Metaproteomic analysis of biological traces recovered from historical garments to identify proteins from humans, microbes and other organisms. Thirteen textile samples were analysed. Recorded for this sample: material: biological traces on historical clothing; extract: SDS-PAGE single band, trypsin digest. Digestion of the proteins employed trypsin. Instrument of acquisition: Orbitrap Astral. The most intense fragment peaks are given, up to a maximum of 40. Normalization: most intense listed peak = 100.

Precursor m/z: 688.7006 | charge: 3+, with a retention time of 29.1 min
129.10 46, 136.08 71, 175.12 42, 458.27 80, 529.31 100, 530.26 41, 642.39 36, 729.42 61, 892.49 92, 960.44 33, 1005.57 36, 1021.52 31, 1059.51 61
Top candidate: NEM[Oxidation]GGKVDLVIYSLASPVR
How sure: good, 90%
Molecular formula: C90H150N24O29S
Calculated monoisotopic mass: 2063.0721 Da
Bond coverage: 8 of 18
Precursor neutral mass: 2063.080 Da
Residues the ladder does not order: N1-L9, S16-V18
Fragment ions: y5+ = 529.31, y8+ = 892.49, y4+ = 458.27, imm(Y) = 136.08, b10+ = 1059.51, y7+ = 729.42, y1+ = 175.12, b10++ = 530.26, y9+ = 1005.57, y6+ = 642.39, b9+ = 960.44